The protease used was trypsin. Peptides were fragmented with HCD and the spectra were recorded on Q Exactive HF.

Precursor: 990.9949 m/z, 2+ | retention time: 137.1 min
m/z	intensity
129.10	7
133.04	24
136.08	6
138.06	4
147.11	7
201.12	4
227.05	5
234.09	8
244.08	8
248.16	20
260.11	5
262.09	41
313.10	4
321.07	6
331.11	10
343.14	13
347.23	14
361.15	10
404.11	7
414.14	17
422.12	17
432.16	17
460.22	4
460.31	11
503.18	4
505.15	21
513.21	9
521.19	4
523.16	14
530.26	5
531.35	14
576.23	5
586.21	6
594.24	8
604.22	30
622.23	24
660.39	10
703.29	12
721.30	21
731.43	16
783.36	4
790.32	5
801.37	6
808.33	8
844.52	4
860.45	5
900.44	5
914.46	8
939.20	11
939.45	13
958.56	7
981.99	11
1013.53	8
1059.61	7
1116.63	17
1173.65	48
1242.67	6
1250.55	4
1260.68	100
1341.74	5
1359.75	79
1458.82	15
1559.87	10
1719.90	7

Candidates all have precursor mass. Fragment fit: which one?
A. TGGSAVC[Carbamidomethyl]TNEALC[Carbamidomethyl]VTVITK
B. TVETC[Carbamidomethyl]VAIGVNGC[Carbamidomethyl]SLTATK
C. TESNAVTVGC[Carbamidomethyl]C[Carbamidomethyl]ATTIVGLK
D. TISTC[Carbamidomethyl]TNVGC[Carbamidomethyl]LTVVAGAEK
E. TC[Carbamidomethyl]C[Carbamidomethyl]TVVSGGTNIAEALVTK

Option E.

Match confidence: confident, 99%
Explained peaks: 129.10 (y1-H2O+), 133.04 (imm C(cam)), 147.11 (y1+), 201.12 (TV internal), 234.09 (a2+), 244.08 (b2-H2O+), 248.16 (y2+), 262.09 (b2+), 321.07 (C[Carbamidomethyl]C[Carbamidomethyl] internal), 343.14 (C[Carbamidomethyl]TV-H2O internal), 347.23 (y3+), 361.15 (C[Carbamidomethyl]TV internal), 404.11 (b3-H2O+), 422.12 (b3+), 460.22 (C[Carbamidomethyl]TVV internal), 460.31 (y4+), 505.15 (b4-H2O+), 521.19 (C[Carbamidomethyl]C[Carbamidomethyl]TV internal), 523.16 (b4+), 531.35 (y5+), 594.24 (a5+), 604.22 (b5-H2O+), 622.23 (b5+), 660.39 (y6+), 703.29 (b6-H2O+), 721.30 (b6+), 731.43 (y7+), 790.32 (b7-H2O+), 808.33 (b7+), 844.52 (y8+), 860.45 (y17++), 958.56 (y9+), 981.99 (p-H2O++), 1059.61 (y10+), 1116.63 (y11+), 1173.65 (y12+), 1242.67 (y13-H2O+), 1250.55 (b12+), 1260.68 (y13+), 1341.74 (y14-H2O+), 1359.75 (y14+), 1458.82 (y15+), 1559.87 (y16+), 1719.90 (y17+)